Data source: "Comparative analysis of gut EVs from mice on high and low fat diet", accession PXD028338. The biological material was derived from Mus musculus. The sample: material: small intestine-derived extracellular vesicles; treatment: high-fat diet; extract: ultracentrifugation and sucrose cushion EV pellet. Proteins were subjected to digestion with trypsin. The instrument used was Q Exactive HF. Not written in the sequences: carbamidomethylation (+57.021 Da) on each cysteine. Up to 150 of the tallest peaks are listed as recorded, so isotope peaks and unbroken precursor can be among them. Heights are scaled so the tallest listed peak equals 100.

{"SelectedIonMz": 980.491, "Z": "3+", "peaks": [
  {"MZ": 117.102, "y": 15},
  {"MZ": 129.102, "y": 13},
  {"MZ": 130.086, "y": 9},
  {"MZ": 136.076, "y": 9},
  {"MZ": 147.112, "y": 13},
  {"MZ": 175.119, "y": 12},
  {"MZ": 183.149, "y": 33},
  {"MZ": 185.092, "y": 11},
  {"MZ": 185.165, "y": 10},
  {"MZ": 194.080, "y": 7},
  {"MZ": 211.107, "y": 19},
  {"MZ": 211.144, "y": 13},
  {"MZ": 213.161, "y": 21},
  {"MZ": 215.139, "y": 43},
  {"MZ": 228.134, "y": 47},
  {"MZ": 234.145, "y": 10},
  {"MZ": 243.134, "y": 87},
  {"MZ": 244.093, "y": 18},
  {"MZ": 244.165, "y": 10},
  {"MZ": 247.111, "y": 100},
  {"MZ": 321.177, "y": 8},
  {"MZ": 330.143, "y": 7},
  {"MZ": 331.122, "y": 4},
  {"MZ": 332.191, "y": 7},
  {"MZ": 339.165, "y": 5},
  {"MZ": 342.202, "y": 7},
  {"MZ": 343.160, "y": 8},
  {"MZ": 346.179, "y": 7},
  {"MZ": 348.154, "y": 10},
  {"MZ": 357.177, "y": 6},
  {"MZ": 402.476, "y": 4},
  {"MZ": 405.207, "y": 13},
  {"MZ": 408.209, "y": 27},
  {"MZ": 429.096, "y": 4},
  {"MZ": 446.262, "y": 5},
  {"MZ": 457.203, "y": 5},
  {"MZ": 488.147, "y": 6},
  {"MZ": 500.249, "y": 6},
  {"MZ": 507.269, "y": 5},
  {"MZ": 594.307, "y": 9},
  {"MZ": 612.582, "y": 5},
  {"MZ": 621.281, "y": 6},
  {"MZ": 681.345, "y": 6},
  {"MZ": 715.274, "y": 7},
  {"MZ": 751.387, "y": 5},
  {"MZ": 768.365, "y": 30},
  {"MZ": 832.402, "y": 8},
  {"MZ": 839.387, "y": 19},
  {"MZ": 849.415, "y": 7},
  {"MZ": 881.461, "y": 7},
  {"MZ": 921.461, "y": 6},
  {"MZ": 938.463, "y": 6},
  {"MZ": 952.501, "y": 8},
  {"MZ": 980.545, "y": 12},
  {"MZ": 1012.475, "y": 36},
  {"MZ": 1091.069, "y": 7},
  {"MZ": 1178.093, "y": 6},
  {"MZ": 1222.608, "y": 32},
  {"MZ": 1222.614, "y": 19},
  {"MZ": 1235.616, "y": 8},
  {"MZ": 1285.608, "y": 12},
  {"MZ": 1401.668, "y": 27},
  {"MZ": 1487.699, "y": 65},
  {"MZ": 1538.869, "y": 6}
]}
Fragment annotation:
147.112,y_1 +K
234.145,y_2 +S
321.177,y_3 +S
408.209,y_4 +S
507.269,y_5 +V
594.307,y_6 +S
681.345,y_7 +S
768.365,y_8 +S
881.461,y_9 +L
952.501,y_10 +A
243.134,b_2 +IE
342.202,b_3 +V
129.102,y_1-H2O
130.086,y_1-NH3
921.461,b_19-NH3^2
215.139,a_2
331.122,QDS internal
339.165,EVQ-H2O internal
343.160,VQD internal
357.177,EVQ internal
Likeliest peptide: IEVQDSSGGTTALRPSASTQALSSSVSSSK via the M+1 peak
Confidence: 0.75
Runners-up: IEVQDSSGGTTALRPSASTQ[Deamidated]ALSSSVSSSK (confidence 0.10)
Deamidation and a 13C precursor both add about 1 Da.
Protein: DNA damage-binding protein 1 (Ddb1, Q3U1J4)
Position in protein: 740-769
Protein's organism: Mus musculus